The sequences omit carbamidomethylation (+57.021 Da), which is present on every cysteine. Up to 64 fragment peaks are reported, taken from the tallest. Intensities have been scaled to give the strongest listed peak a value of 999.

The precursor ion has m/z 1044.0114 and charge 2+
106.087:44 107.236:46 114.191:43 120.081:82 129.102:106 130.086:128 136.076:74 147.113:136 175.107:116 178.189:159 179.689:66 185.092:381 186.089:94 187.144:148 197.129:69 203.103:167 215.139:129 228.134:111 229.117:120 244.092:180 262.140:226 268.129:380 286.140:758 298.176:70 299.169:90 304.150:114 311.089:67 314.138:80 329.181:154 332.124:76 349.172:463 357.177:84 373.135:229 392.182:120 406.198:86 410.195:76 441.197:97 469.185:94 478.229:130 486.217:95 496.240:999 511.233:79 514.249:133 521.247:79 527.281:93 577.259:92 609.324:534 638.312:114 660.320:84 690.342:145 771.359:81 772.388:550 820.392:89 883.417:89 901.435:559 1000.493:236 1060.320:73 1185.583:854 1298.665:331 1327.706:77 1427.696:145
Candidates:
* TTTLNEELGQVEYIFSDK 99%
PTMs: none
Molecular formula: C92H143N21O34
Precursor mass error: -1.1 ppm
Share of listed intensity explained: 81%
Bond coverage: 13 of 17
Measured neutral mass: 2086.008 Da
Residues the ladder does not order: L4-E6, G9-Q10
Marked peaks: y1 at 147.113; y2 at 262.140; y3 at 349.172; y4 at 496.240; y5 at 609.324; y6 at 772.388; y7 at 901.435; y8 at 1000.493; y10 at 1185.583; y11 at 1298.665; y12 at 1427.696; b2 at 203.103; b3 at 304.150; b6 at 660.320; y1-H2O at 129.102; y1-NH3 at 130.086; y4-H2O at 478.229; y7-H2O at 883.417; b2-H2O at 185.092; b3-H2O at 286.140; b5-NH3 at 514.249; b7-H2O at 771.359; a2 at 175.107; int(GQ) at 186.089; int(TL-CO) at 187.144; int(TL-H2O) at 197.129; int(TL) at 215.139; int(LN) at 228.134; int(VE) at 229.117; int(NE) at 244.092; int(LGQ) at 299.169; int(TLN) at 329.181; int(LNE) at 357.177; int(NEE) at 373.135; int(VEY) at 392.182; int(EYI) at 406.198; int(LNEE) at 486.217; immonium F at 120.081; immonium Y at 136.076

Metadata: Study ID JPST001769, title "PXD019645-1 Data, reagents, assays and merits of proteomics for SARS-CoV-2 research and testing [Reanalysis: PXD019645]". Digestion protease: trypsin. Acquisition was done on Orbitrap Fusion Lumos.